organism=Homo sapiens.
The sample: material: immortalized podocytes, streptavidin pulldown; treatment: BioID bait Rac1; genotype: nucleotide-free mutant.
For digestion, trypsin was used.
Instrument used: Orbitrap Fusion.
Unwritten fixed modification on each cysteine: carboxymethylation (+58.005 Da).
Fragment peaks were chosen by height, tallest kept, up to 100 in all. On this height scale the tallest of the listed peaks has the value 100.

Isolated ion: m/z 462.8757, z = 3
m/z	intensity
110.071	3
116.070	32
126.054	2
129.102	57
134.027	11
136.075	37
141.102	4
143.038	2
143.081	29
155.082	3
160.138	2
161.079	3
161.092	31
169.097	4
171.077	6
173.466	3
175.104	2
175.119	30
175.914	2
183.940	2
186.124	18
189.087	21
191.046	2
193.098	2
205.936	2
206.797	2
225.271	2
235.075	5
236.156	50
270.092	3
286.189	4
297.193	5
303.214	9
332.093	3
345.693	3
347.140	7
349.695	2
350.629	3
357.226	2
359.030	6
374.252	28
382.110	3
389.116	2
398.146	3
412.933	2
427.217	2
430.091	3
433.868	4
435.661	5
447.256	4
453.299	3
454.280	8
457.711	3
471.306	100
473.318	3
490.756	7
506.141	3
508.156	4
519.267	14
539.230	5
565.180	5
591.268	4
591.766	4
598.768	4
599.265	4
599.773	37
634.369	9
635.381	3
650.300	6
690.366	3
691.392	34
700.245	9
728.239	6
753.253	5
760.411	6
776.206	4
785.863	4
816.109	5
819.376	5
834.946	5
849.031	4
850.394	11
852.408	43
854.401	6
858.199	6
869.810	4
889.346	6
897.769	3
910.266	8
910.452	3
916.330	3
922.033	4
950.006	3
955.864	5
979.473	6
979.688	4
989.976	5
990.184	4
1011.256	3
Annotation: 175.119 (y1), 303.214 (y2), 374.252 (y3), 471.306 (y4), 236.156 (y4^2), 634.369 (y5), 691.392 (y6), 852.408 (y7), 490.756 (y8^2), 519.267 (y9^2), 599.773 (y10^2), 650.300 (y11^2), 433.868 (y11^3), 189.087 (b2), 753.253 (b7), 916.330 (b8), 286.189 (y2-17), 357.226 (y3-17), 453.299 (y4-18), 454.280 (y4-17), 591.268 (y10-17^2), 171.077 (b2-18), 332.093 (b3-18), 389.116 (b4-18), 161.092 (a2), 141.102 (int. PA-28), 169.097 (int. PA), 186.124 (int. GK), 297.193 (int. PAK), 347.140 (int. CGK), 382.110 (int. CGY), 508.156 (int. CGKC), 136.075 (immonium Y), 591.766 (y10-17^2 isotope)
Proposed sequence: STCGKCGYPAKR
P(correct): 99%
Mods: only the fixed ones | Formula: C56H91N17O20S2 | Calculated monoisotopic mass: 1385.6068 Da | Precursor error: -1.1 ppm | Explained intensity: 60% | Bonds covered: 11 of 11 | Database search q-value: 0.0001 | From protein: Large ribosomal subunit protein eL37 (RPL37, P61927)